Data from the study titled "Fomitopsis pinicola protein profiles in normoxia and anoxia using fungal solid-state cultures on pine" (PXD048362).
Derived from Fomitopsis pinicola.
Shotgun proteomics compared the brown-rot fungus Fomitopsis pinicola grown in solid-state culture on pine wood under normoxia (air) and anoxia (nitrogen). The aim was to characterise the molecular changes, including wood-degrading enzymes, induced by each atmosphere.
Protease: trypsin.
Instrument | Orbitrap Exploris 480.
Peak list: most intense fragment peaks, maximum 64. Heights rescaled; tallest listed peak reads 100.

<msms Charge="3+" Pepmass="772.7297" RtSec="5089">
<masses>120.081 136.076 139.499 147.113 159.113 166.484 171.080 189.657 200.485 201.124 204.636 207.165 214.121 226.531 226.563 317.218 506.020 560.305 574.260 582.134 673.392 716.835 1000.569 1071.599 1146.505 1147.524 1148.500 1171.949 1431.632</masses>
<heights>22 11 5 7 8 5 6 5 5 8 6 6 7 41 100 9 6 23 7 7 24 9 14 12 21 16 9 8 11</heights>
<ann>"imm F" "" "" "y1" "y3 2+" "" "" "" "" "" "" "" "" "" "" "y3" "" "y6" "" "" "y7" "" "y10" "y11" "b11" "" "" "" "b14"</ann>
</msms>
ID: SVLHFSDGTSDVADIVIGADGIK, probability 90%
Mods: none
Formula: C101H162N26O36
Calculated monoisotopic mass: 2315.1645 Da
Precursor mass error: +1.2 ppm
Explained intensity: 36%
Bonds covered: 8 of 22
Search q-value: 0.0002
From protein: FAD/NAD-binding domain-containing protein (FOMPIDRAFT_151478, S8FJK7)
Position in protein: 150-172
Neutral mass: 2315.167 Da